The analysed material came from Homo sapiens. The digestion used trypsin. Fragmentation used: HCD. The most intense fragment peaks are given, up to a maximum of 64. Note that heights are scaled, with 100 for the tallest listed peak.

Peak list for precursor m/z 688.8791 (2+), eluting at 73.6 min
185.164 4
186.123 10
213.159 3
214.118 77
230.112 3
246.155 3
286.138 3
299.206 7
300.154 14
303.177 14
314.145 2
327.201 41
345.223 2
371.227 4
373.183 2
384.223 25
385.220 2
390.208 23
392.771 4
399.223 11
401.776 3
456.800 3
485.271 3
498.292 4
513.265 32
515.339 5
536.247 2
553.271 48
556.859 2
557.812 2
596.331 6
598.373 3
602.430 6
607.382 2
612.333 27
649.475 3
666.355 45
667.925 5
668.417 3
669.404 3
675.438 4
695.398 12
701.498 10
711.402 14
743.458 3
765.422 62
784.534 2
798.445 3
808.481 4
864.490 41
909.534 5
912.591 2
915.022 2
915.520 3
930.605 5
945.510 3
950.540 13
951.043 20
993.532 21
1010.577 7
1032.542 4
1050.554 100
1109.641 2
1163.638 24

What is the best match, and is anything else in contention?
* [+43.0058]-AVLGEVVLYSGAR [0.99]

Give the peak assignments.
246.16 -> y2+ | 303.18 -> y3+ | 390.21 -> y4+ | 553.27 -> y5+ | 666.36 -> y6+ | 765.42 -> y7+ | 864.49 -> y8+ | 993.53 -> y9+ | 1050.55 -> y10+ | 1163.64 -> y11+ | 214.12 -> b2+ | 327.20 -> b3+ | 384.22 -> b4+ | 513.27 -> b5+ | 612.33 -> b6+ | 711.40 -> b7+ | 373.18 -> y4-NH3+ | 536.25 -> y5-NH3+ | 1032.54 -> y10-H2O+ | 186.12 -> a2+ | 299.21 -> a3+ | 485.27 -> a5+ | 185.16 -> internal VL-CO | 213.16 -> internal VL | 286.14 -> internal GEV | 300.15 -> internal LGE | 399.22 -> internal VLGE

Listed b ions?
b2, b3, b4, b5, b6 and b7.

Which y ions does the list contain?
y2, y3, y4, y5, y6, y7, y8, y9, y10 and y11.